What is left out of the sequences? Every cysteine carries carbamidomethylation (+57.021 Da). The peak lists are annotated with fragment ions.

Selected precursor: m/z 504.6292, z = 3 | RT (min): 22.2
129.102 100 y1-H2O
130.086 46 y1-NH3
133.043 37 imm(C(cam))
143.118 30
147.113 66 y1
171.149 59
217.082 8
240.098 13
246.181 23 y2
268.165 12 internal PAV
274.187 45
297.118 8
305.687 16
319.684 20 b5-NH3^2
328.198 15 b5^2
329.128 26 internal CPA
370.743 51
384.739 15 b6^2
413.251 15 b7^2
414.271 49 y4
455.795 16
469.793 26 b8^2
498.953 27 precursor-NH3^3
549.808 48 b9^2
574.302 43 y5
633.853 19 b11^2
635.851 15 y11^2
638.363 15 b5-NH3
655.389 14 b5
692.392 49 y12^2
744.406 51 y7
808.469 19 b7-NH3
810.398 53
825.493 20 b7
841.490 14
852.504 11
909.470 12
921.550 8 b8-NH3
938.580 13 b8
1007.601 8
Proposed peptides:
1. KLRQELGICPAVK: confident
PTMs: only the fixed ones
Formula: C66H118N20O18S
Theoretical neutral mass: 1510.8654 Da
Precursor error: +0.3 ppm
Explained intensity: 70%
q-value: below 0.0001
Source protein: Multifunctional protein CAD (CAD, P27708)
Protein's organism: Homo sapiens
Neutral mass: 1510.866 Da
Residues whose order the peaks leave open: R3-E5, P10-A11

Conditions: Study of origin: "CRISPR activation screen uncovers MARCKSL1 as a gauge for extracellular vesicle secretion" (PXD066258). Source organism: Homo sapiens. TurboID streptavidin pull-down gel bands; reduction, alkylation, in-gel trypsin digestion. Digestion: trypsin. Spectra were acquired by HCD fragmentation.